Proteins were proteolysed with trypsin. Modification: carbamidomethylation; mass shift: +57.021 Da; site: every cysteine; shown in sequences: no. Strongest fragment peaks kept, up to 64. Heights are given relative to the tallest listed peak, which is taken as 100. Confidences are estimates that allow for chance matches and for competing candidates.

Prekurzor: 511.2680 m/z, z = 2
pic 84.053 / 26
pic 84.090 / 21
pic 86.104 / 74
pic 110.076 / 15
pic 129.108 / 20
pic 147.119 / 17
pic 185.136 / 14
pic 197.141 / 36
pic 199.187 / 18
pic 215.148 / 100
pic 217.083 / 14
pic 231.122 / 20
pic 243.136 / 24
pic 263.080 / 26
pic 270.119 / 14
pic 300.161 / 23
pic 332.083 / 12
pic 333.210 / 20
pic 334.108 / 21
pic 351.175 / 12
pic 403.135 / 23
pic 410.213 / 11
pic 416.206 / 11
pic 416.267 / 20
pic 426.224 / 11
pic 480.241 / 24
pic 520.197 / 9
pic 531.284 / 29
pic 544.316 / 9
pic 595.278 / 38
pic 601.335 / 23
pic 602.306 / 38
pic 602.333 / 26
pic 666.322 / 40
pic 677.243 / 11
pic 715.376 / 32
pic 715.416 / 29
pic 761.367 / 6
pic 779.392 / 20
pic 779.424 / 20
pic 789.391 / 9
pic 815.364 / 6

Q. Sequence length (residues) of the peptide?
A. A total of 9 residues.

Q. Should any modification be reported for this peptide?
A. Yes. Modification(s): oxidation on M6.

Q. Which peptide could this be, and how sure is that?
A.
1. ELLADM(ox)SVK (confidence 0.99)

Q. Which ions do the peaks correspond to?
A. y6 (666.32), y5 (595.28), b2 (243.14), y4 (480.24), y3 (333.21), y7 (779.39)

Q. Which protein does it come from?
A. CagY protein (cagY, E0WIK7, Helicobacter pylori), residues 743 to 751; number of other genes with the same peptide: 34.

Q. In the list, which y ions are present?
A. y3, y4, y5, y6 and y7.